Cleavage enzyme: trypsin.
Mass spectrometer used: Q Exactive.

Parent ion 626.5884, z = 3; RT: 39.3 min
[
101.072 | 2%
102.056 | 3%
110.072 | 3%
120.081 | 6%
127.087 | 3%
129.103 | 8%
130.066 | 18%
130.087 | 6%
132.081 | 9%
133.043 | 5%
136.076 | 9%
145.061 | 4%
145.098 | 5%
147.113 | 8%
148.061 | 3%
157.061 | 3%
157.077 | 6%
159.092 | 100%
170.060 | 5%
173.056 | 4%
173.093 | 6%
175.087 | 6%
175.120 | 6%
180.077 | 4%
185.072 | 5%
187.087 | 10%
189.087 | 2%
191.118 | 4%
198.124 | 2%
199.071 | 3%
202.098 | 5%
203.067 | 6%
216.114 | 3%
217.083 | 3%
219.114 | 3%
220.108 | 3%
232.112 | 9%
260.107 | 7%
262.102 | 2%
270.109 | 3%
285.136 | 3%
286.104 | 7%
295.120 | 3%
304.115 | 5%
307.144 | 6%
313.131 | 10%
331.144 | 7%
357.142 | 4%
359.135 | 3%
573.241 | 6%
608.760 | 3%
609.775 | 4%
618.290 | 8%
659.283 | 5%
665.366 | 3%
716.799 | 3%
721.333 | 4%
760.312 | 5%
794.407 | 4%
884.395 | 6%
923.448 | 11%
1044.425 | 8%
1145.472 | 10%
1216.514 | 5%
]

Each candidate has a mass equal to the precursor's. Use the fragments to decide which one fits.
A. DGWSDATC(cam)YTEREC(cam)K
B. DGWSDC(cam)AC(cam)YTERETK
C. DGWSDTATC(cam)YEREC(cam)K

Option C. The matched b and y ions number 10 for A, 6 for B and 14 for C.

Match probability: 99%
Assigned peaks:
| m/z | ion |
|---|---|
| 102.056 | imm E |
| 129.103 | y1-H2O |
| 130.087 | y1-NH3 |
| 133.043 | imm C(cam) |
| 136.076 | imm Y |
| 145.061 | a2 |
| 145.098 | TA-CO internal |
| 147.113 | y1 |
| 159.092 | imm W |
| 173.056 | b2 |
| 173.093 | TA internal |
| 189.087 | DT-CO internal |
| 199.071 | DT-H2O internal |
| 203.067 | SD internal |
| 217.083 | DT internal |
| 286.104 | SDT-H2O internal |
| 304.115 | SDT internal |
| 307.144 | y2 |
| 331.144 | a3 |
| 359.135 | b3 |
| 573.241 | y8²⁺ |
| 608.760 | y9²⁺ |
| 659.283 | y10²⁺ |
| 716.799 | y11²⁺ |
| 721.333 | y5 |
| 760.312 | y12²⁺ |
| 884.395 | y6 |
| 1044.425 | y7 |
| 1145.472 | y8 |
| 1216.514 | y9 |